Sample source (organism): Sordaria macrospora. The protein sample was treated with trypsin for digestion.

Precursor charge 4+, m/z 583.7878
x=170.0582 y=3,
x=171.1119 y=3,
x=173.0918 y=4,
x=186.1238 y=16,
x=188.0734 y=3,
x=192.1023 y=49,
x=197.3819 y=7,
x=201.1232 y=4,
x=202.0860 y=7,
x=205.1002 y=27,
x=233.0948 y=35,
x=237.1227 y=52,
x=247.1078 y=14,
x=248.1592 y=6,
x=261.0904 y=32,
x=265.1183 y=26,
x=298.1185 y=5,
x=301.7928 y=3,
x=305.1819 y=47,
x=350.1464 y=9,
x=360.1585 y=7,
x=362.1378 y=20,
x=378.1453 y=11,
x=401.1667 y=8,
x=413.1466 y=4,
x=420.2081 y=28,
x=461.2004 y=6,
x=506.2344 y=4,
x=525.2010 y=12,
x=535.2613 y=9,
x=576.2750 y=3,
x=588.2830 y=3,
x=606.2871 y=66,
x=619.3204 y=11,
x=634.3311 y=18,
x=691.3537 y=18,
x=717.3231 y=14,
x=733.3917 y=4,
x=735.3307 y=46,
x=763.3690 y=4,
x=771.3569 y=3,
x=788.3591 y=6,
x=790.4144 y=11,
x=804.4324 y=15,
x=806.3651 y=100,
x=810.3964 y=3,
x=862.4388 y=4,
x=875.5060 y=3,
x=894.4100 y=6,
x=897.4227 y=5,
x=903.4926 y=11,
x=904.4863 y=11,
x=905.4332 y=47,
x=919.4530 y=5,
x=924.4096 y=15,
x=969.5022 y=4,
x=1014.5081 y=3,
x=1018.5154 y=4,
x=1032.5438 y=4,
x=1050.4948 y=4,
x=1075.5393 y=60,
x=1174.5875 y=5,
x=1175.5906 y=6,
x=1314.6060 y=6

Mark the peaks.
171.1119 int GI, 186.1238 int GK, 205.1002 int TM-28, 233.0948 int TM, 237.1227 a2, 247.1078 b2-18, 248.1592 y2, 261.0904 int ME, 265.1183 b2, 305.1819 y3, 350.1464 int PDH, 360.1585 int MEV, 362.1378 int TME, 378.1453 b3-18, 420.2081 y4, 506.2344 int PDHVG, 525.2010 b4, 588.2830 y5-18, 606.2871 y5, 619.3204 int PDHVGI, 717.3231 y6-18, 735.3307 y6, 788.3591 y7-18, 806.3651 y7, 905.4332 y8, 1018.5154 y9, 1075.5393 y10, 1314.6060 b12

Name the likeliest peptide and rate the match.
YTMEVGKPDHVGIVAEWDGTK [99%]